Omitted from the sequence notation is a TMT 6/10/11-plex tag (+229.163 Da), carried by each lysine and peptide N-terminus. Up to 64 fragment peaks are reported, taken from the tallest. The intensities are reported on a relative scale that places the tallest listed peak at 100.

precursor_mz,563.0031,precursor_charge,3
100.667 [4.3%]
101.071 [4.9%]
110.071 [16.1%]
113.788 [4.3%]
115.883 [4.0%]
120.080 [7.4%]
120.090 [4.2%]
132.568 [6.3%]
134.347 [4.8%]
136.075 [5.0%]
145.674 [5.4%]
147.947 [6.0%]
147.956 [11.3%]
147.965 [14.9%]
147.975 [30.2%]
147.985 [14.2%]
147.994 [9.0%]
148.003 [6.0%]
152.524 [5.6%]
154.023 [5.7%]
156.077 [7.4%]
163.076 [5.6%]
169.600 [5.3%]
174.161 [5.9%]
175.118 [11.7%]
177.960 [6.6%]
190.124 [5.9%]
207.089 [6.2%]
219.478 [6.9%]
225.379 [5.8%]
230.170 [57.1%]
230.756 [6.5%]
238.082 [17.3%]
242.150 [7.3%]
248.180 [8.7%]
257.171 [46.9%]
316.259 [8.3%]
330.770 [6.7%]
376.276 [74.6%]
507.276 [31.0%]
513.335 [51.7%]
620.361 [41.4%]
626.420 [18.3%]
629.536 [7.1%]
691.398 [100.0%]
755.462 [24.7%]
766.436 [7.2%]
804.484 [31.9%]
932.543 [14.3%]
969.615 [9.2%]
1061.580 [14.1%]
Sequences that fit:
* NYLALQELHK | 0.99
Modifications: only the fixed ones
Chemical formula: C72[13C]8H129N17[15N]2O20
Calculated monoisotopic mass: 1685.9870 Da
Precursor mass error: +0.3 ppm
Bonds covered: 8 of 9
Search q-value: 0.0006
Source protein: Glutathione peroxidase (GPX8, A0A8C0MGU0)
Neutral mass: 1685.987 Da
Order not shown by the fragments: N1-Y2
Ion assignments:
100.667 [4.3%] ?
101.071 [4.9%] imm Q
110.071 [16.1%] imm H
113.788 [4.3%] ?
115.883 [4.0%] ?
120.080 [7.4%] ?
120.090 [4.2%] ?
132.568 [6.3%] ?
134.347 [4.8%] ?
136.075 [5.0%] imm Y
145.674 [5.4%] ?
147.947 [6.0%] ?
147.956 [11.3%] ?
147.965 [14.9%] ?
147.975 [30.2%] ?
147.985 [14.2%] ?
147.994 [9.0%] ?
148.003 [6.0%] ?
152.524 [5.6%] ?
154.023 [5.7%] ?
156.077 [7.4%] ?
163.076 [5.6%] ?
169.600 [5.3%] ?
174.161 [5.9%] ?
175.118 [11.7%] ?
177.960 [6.6%] ?
190.124 [5.9%] ?
207.089 [6.2%] ?
219.478 [6.9%] ?
225.379 [5.8%] ?
230.170 [57.1%] tag ion
230.756 [6.5%] ?
238.082 [17.3%] ?
242.150 [7.3%] internal LQ
248.180 [8.7%] ?
257.171 [46.9%] y2++
316.259 [8.3%] ?
330.770 [6.7%] ?
376.276 [74.6%] y1
507.276 [31.0%] b2
513.335 [51.7%] y2
620.361 [41.4%] b3
626.420 [18.3%] y3
629.536 [7.1%] ?
691.398 [100.0%] b4
755.462 [24.7%] y4
766.436 [7.2%] ?
804.484 [31.9%] b5
932.543 [14.3%] b6
969.615 [9.2%] ?
1061.580 [14.1%] b7

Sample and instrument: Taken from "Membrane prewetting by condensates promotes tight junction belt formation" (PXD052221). The specimen is from Canis lupus familiaris. Proteins were cut into peptides with trypsin. Measured on Orbitrap Fusion Lumos.